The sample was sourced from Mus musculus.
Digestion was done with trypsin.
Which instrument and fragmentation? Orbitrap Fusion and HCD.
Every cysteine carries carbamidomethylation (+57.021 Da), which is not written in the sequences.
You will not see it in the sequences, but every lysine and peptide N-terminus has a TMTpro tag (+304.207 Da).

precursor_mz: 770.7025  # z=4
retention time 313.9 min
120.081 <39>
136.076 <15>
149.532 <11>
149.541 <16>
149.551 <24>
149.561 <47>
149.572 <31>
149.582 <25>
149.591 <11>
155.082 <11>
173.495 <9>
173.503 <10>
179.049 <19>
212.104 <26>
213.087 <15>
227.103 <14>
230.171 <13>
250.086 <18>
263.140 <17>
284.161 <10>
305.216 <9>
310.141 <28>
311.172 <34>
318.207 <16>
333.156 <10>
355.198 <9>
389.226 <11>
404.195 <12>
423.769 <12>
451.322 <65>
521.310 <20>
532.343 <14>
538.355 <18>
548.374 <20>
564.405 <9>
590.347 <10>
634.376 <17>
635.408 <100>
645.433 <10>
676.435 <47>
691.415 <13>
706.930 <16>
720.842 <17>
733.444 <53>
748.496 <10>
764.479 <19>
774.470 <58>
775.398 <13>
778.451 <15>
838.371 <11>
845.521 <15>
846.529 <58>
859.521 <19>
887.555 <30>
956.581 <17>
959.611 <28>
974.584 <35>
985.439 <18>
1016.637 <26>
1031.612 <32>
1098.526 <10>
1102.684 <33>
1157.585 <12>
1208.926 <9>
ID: NLLEISGPETVPLPNVPSVALPSK [0.99]
Mods: only the fixed ones | Formula: C128[13C]14H237N29[15N]4O41 | Calculated mass: 3078.7826 Da | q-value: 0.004 | Species: Mus musculus | Stretches of unproven order: N1-L2, P8-L13, P14-V16, P17-A20
Assignments:
120.081 <39> (?)
136.076 <15> (?)
149.532 <11> (?)
149.541 <16> (?)
149.551 <24> (?)
149.561 <47> (?)
149.572 <31> (?)
149.582 <25> (?)
149.591 <11> (?)
155.082 <11> (?)
173.495 <9> (?)
173.503 <10> (?)
179.049 <19> (?)
212.104 <26> (?)
213.087 <15> (?)
227.103 <14> (?)
230.171 <13> (?)
250.086 <18> (?)
263.140 <17> (?)
284.161 <10> (VPS internal)
305.216 <9> (cleaved tag)
310.141 <28> (?)
311.172 <34> (PNV internal)
318.207 <16> (y_3 2+)
333.156 <10> (?)
355.198 <9> (ISGP internal)
389.226 <11> (?)
404.195 <12> (?)
423.769 <12> (?)
451.322 <65> (y_1)
521.310 <20> (PLPNV internal)
532.343 <14> (b_2)
538.355 <18> (y_2)
548.374 <20> (?)
564.405 <9> (?)
590.347 <10> (?)
634.376 <17> (?)
635.408 <100> (y_3)
645.433 <10> (b_3)
676.435 <47> (?)
691.415 <13> (?)
706.930 <16> (y_11 2+)
720.842 <17> (?)
733.444 <53> (?)
748.496 <10> (y_4)
764.479 <19> (?)
774.470 <58> (b_4)
775.398 <13> (?)
778.451 <15> (?)
838.371 <11> (?)
845.521 <15> (?)
846.529 <58> (?)
859.521 <19> (?)
887.555 <30> (b_5)
956.581 <17> (b_6-H2O)
959.611 <28> (?)
974.584 <35> (b_6)
985.439 <18> (?)
1016.637 <26> (?)
1031.612 <32> (b_7)
1098.526 <10> (?)
1102.684 <33> (y_8)
1157.585 <12> (?)
1208.926 <9> (?)